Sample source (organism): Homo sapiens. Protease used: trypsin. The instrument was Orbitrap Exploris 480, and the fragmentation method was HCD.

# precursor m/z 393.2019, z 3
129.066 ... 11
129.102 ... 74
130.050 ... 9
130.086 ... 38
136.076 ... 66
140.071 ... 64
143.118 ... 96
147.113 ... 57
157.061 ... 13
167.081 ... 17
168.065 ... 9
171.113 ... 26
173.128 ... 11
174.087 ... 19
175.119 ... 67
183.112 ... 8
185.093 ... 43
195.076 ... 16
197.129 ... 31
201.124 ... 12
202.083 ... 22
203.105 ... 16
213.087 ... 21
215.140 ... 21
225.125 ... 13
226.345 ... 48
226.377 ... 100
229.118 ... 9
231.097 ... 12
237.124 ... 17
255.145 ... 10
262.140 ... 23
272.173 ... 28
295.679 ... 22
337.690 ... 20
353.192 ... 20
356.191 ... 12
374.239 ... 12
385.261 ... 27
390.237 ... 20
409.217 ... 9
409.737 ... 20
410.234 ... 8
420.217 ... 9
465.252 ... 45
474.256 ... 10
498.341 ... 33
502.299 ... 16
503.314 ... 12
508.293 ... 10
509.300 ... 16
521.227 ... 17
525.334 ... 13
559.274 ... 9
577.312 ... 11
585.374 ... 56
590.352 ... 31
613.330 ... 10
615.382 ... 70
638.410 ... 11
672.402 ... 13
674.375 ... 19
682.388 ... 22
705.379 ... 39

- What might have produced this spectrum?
  ETELDSLKDK - high

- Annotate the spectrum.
  147.113 (y1); 262.140 (y2); 390.237 (y3); 503.314 (y4); 590.352 (y5); 295.679 (y5(2+)); 705.379 (y6); 353.192 (y6(2+)); 409.737 (y7(2+)); 474.256 (y8(2+)); 231.097 (b2); 129.102 (y1-H2O); 130.086 (y1-NH3); 465.252 (y8-H2O(2+)); 213.087 (b2-H2O); 203.105 (a2)

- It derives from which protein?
  Tax1-binding protein 1 (TAX1BP1, Q86VP1), residues 249 to 258.

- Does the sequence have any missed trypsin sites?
  n = 1; after K8.